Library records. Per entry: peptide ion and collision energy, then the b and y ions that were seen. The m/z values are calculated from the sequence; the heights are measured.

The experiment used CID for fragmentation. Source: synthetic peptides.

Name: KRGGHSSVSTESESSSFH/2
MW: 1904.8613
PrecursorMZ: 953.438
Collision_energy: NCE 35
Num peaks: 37
285.203 6 b2
303.145 1 y2
390.177 5 y3
477.209 4 y4
499.262 2 b10 2+
536.305 4 b5
564.241 11 y5
607.300 1 b12 2+
623.337 2 b6
671.821 7 b13 2+
693.284 5 y6
710.369 1 b7
715.337 1 b14 2+
758.853 8 b15 2+
780.316 32 y7
802.369 6 b16 2+
809.438 20 b8
811.340 1 y16 2+
875.903 100 b17 2+
889.390 20 y17 2+
896.470 2 b9
909.358 9 y8
997.517 2 b10
1010.406 3 y9
1097.438 34 y10
1126.560 35 b11
1196.507 6 y11
1213.592 3 b12
1283.539 7 y12
1342.635 17 b13
1370.571 11 y13
1429.667 3 b14
1516.699 3 b15
1564.651 1 y15
1603.731 5 b16
1621.672 6 y16
1750.799 22 b17

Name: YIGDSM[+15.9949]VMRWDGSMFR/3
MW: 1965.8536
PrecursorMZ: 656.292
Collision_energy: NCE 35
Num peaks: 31
227.118 1 y3 2+
270.634 1 y4 2+
277.155 5 b2
299.144 1 y5 2+
322.187 1 y2
334.176 1 b3
356.658 1 y6 2+
449.203 1 b4
453.228 1 y3
536.235 1 b5
593.268 2 y9 2+
597.281 1 y5
628.284 49 b10 2+
642.802 2 y10 2+
683.271 1 b6
685.797 1 b11 2+
712.308 1 y6
716.320 2 y11 2+
759.836 6 y12 2+
782.339 2 b7
817.350 5 y13 2+
823.344 1 b14 2+
845.860 100 y14 2+
896.878 1 b15 2+
898.388 1 y7
902.402 3 y15 2+
913.379 1 b8
1054.489 1 y8
1069.480 1 b9
1255.560 1 b10
1370.587 1 b11

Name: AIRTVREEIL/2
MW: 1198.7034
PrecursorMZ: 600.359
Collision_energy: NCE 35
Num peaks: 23
185.128 4 b2
245.186 8 y2
271.176 1 b5 2+
330.190 1 y5 2+
341.230 19 b3
349.227 16 b6 2+
374.229 11 y3
413.748 27 b7 2+
430.248 3 y7 2+
442.277 6 b4
478.270 98 b8 2+
503.271 10 y4
508.298 20 y8 2+
534.812 100 b9 2+
541.346 9 b5
659.372 6 y5
697.447 4 b6
758.441 9 y6
826.489 3 b7
859.488 25 y7
955.532 5 b8
1015.589 5 y8
1068.616 2 b9

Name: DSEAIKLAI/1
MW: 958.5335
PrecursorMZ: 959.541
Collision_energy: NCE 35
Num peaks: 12
316.223 1 y3
332.109 2 b3
403.146 28 b4
444.318 11 y4
516.230 42 b5
557.402 3 y5
628.439 3 y6
644.325 12 b6
757.409 99 b7
757.482 99 y7
828.446 100 b8
844.514 13 y8

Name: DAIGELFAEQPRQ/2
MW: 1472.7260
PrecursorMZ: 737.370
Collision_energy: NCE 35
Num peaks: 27
300.155 4 b3
303.178 2 y2
357.177 1 b4
400.230 100 y3
438.222 1 y7 2+
486.219 6 b5
494.764 1 y8 2+
528.289 50 y4
559.285 1 y9 2+
587.796 6 y10 2+
599.304 17 b6
644.338 13 y11 2+
657.331 37 y5
664.336 8 b12 2+
679.857 1 y12 2+
728.369 34 y6
746.372 11 b7
817.409 25 b8
875.437 40 y7
946.452 47 b9
988.521 16 y8
1074.510 84 b10
1117.564 3 y9
1171.563 2 b11
1174.585 11 y10
1287.669 1 y11
1327.664 6 b12

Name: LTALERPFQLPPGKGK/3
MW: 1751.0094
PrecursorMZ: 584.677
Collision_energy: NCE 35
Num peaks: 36
195.129 1 y4 2+
204.134 1 y2
215.139 11 b2
286.176 15 b3
292.182 7 y6 2+
332.229 1 y3
348.724 1 y7 2+
389.251 2 y4
391.232 1 b7 2+
399.260 50 b4
486.287 11 y9 2+
486.303 11 y5
528.795 19 b9 2+
534.814 7 y10 2+
583.356 1 y6
585.338 1 b10 2+
612.864 5 y11 2+
633.864 4 b11 2+
677.385 26 y12 2+
682.390 4 b12 2+
684.404 7 b6
696.440 5 y7
710.901 3 b13 2+
733.928 28 y13 2+
769.446 100 y14 2+
774.948 3 b14 2+
781.457 1 b7
803.459 4 b15 2+
824.499 1 y8
928.525 1 b8
971.567 1 y9
1056.584 3 b9
1068.620 1 y10
1169.668 4 b10
1266.720 1 b11
1363.773 1 b12

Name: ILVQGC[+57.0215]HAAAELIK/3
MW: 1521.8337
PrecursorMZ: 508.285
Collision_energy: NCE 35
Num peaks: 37
147.113 1 y1
187.144 1 y3 2+
227.175 9 b2
260.197 1 y2
287.184 1 y5 2+
322.703 1 y6 2+
326.244 1 b3
358.221 1 y7 2+
373.281 1 y3
404.710 1 b7 2+
426.751 1 y8 2+
440.229 1 b8 2+
454.302 1 b4
475.747 1 b9 2+
502.324 1 y4
511.266 1 b10 2+
511.324 1 b5
535.277 8 y10 2+
573.361 1 y5
575.787 1 b11 2+
599.306 12 y11 2+
632.329 1 b12 2+
644.398 1 y6
648.840 100 y12 2+
671.354 1 b6
688.871 1 b13 2+
705.382 16 y13 2+
715.435 1 y7
808.413 1 b7
852.494 1 y8
879.451 1 b8
1012.524 1 y9
1021.525 1 b10
1069.546 1 y10
1150.567 1 b11
1197.604 1 y11
1263.651 1 b12

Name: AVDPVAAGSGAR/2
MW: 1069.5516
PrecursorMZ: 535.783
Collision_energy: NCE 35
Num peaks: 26
171.113 10 b2
175.119 1 y1
246.156 1 y2
286.140 29 b3
295.156 1 y7 2+
303.178 5 y3
344.690 1 y8 2+
383.193 6 b4
390.210 6 y4
393.217 90 y9 2+
447.231 38 y5
450.730 100 y10 2+
482.261 11 b5
500.265 4 y11 2+
518.268 34 y6
553.298 16 b6
589.305 32 y7
624.335 30 b7
681.357 5 b8
688.374 6 y8
768.389 4 b9
785.426 78 y9
825.410 1 b10
896.447 2 b11
900.453 55 y10
999.522 1 y11

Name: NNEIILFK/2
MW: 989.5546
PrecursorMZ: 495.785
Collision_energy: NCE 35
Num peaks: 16
147.113 6 y1
229.093 39 b2
294.181 32 y2
317.220 1 y5 2+
358.136 36 b3
381.742 1 y6 2+
407.265 55 y3
438.763 19 y7 2+
471.220 22 b4
520.349 55 y4
584.304 16 b5
633.433 77 y5
697.388 11 b6
762.476 100 y6
844.456 11 b7
876.519 6 y7

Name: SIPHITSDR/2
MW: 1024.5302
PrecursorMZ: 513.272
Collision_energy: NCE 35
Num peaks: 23
175.119 1 y1
201.123 2 b2
218.121 1 b4 2+
239.616 1 y4 2+
274.663 1 b5 2+
290.146 1 y2
296.158 1 y5 2+
298.176 1 b3
325.187 1 b6 2+
364.688 4 y6 2+
377.178 1 y3
413.214 100 y7 2+
426.217 1 b8 2+
435.235 1 b4
469.756 1 y8 2+
478.226 6 y4
548.319 1 b5
591.310 10 y5
649.367 1 b6
728.369 2 y6
736.399 1 b7
825.421 14 y7
851.426 1 b8

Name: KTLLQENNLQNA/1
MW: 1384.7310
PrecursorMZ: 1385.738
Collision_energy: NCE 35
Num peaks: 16
445.241 1 y4
456.318 2 b4
559.283 1 y5
584.377 8 b5
673.326 2 y6
713.419 21 b6
802.369 3 y7
827.462 17 b7
930.428 8 y8
941.505 26 b8
1043.512 6 y9
1054.589 86 b9
1156.596 5 y10
1182.648 100 b10
1257.643 8 y11
1296.691 100 b11

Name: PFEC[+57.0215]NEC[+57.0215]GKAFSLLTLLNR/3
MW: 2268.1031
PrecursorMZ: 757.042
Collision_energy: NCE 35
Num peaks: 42
245.128 3 b2
289.162 3 y2
374.171 12 b3
402.246 23 y3
421.777 2 y7 2+
465.293 1 y8 2+
515.330 28 y4
534.202 6 b4
561.721 1 b9 2+
574.345 4 y10 2+
597.239 17 b10 2+
616.378 100 y5
638.393 2 y11 2+
648.245 8 b5
666.904 10 y12 2+
670.774 20 b11 2+
714.290 17 b12 2+
729.462 85 y6
770.832 6 b13 2+
777.287 19 b6
811.440 5 y14 2+
827.374 17 b14 2+
842.546 28 y7
868.462 18 y15 2+
877.897 16 b15 2+
929.578 42 y8
934.440 6 b16 2+
937.318 12 b7
948.477 29 y16 2+
990.982 4 b17 2+
994.339 7 b8
1012.998 72 y17 2+
1048.003 5 b18 2+
1076.646 19 y9
1086.532 29 y18 2+
1122.434 8 b9
1147.683 15 y10
1193.471 7 b10
1275.778 1 y11
1340.540 6 b11
1427.572 2 b12
1653.740 1 b14

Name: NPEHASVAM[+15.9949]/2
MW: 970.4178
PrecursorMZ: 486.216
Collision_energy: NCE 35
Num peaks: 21
166.053 56 y1
212.103 3 b2
237.090 73 y2
239.606 1 b4 2+
275.124 1 b5 2+
316.147 1 y6 2+
336.159 14 y3
341.146 2 b3
368.175 3 b7 2+
380.668 3 y7 2+
403.693 14 b8 2+
423.191 29 y4
429.195 50 y8 2+
494.228 20 y5
549.242 25 b5
631.287 3 y6
636.274 16 b6
735.342 71 b7
760.329 6 y7
806.379 100 b8
857.382 1 y8

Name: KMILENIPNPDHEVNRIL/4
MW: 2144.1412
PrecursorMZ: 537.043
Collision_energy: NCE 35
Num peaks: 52
187.117 1 b3 2+
201.147 1 y3 2+
245.186 1 y2
258.169 1 y4 2+
260.143 1 b2
294.171 1 y7 3+
308.180 1 b5 2+
332.514 1 y8 3+
364.865 1 y9 3+
365.202 1 b6 2+
372.224 1 y6 2+
373.227 1 b3
401.287 1 y3
421.744 13 b7 2+
435.230 45 y11 3+
468.243 1 b12 3+
470.270 1 b8 2+
472.925 1 y12 3+
486.311 1 b4
510.939 1 y13 3+
511.257 1 b13 3+
515.330 1 y4
527.292 2 b9 2+
544.280 1 b14 3+
546.793 2 y9 2+
553.953 1 y14 3+
582.294 1 b15 3+
591.648 1 y15 3+
603.815 3 y10 2+
614.398 1 y5
615.353 1 b5
629.343 1 y16 3+
633.332 1 b11 2+
634.328 1 b16 3+
652.341 100 y11 2+
672.023 7 b17 3+
673.023 2 y17 3+
708.883 1 y12 2+
729.396 16 b6
743.441 1 y6
765.905 1 y13 2+
766.382 1 b13 2+
830.426 1 y14 2+
842.480 9 b7
880.500 1 y7
939.533 1 b8
943.510 1 y16 2+
995.527 1 y8
1007.531 1 b17 2+
1009.030 1 y17 2+
1053.576 1 b9
1092.580 1 y9